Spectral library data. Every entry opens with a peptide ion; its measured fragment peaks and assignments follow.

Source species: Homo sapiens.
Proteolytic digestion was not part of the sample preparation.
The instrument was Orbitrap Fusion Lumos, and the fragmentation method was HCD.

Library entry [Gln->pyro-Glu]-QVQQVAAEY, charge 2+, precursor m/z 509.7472
115.0868 / 5; 120.0811 / 14; 129.1024 / 7; 132.1021 / 26; 136.0759 / 35 = Imm-Y; 143.0819 / 5
165.0548 / 23; 166.0863 / 4; 173.1287 / 7; 182.0814 / 49 = y1+; 183.1130 / 12 = a2+; 187.1445 / 6
201.0873 / 6; 201.1232 / 8; 211.1081 / 5 = b2+; 215.1395 / 7; 218.1541 / 5; 228.1348 / 5
233.1498 / 41; 239.1141 / 16; 247.1079 / 6; 257.1249 / 9; 293.1134 / 21 = y2-H2O+; 307.6230 / 6
311.1722 / 4 = a3+; 339.1667 / 27 = b3+; 354.2398 / 4; 356.1926 / 9 = int VQQ; 356.6589 / 16; 357.1579 / 32
368.1571 / 11; 371.1541 / 5; 379.1641 / 4; 387.6692 / 5; 430.1939 / 19; 430.6919 / 100
444.1949 / 10; 444.6906 / 9; 453.1964 / 12 = y4+; 466.2107 / 28; 467.2254 / 43 = b4+; 481.3387 / 10
482.3717 / 7; 491.3219 / 7; 495.7914 / 8; 500.7392 / 5 = prec-H2O++; 500.7839 / 9; 529.2129 / 6
538.2993 / 9 = a5+; 549.2667 / 5 = b5-NH3+; 566.2940 / 41 = b5+; 572.2461 / 7; 589.3102 / 11; 606.3368 / 7
637.3322 / 19 = b6+; 669.2610 / 5; 687.2734 / 52; 758.3481 / 14; 768.3320 / 9; 786.3430 / 55
869.3792 / 17; 877.3953 / 7; 887.3889 / 8; 905.3842 / 5
Confidence: firm, 99%

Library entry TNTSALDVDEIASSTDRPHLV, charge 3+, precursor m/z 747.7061
120.0807 / 8; 129.0660 / 10; 129.1023 / 23; 136.0758 / 10; 171.0764 / 14; 188.1030 / 8 = a2+
198.0872 / 6 = b2-H2O+; 199.0715 / 10 = b2-NH3+; 215.1385 / 6; 216.0979 / 55 = b2+; 216.1345 / 7; 226.1183 / 7
229.1180 / 7 = int LD; 242.1134 / 8; 245.0766 / 8 = int DE; 317.1454 / 15 = b3+; 330.1302 / 6 = int DVD; 344.1452 / 6 = int VDE
387.1872 / 6 = int SALD; 431.2326 / 6; 440.1778 / 7; 457.2043 / 6 = b5-H2O+; 459.1716 / 10 = int DVDE; 465.2823 / 7 = y4+
488.2378 / 6; 541.7842 / 8 = y10++; 572.2576 / 9; 621.3843 / 19 = y5+; 643.2953 / 8; 662.8489 / 6 = y12++
676.8597 / 6; 694.8626 / 6; 712.3231 / 9; 719.3638 / 7; 720.3583 / 12 = y13++; 742.0370 / 7 = prec-NH3+++
768.8706 / 8; 769.8970 / 15 = y14++; 825.4102 / 6; 827.4080 / 26 = y15++; 834.4091 / 7; 837.4631 / 16 = y7+
883.9513 / 27 = y16++; 884.4496 / 33 = y16++ isotope; 888.4720 / 6; 898.9268 / 6; 919.4698 / 28 = y17++; 924.4898 / 29 = y8+
927.4589 / 7; 937.4210 / 8; 962.9839 / 30 = y18++; 965.4828 / 7; 1004.4976 / 8 = y19-H2O++; 1011.5232 / 70 = y9+
1013.5116 / 30 = y19++; 1028.4539 / 11 = b10-H2O+; 1050.4991 / 6; 1064.5569 / 14 = y10-H2O+; 1082.5590 / 100 = y10+; 1195.6458 / 23 = y11+
1279.7028 / 6; 1324.6868 / 13 = y12+; 1439.7148 / 24 = y13+; 1653.8064 / 6 = y15+
Confidence: firm, 99%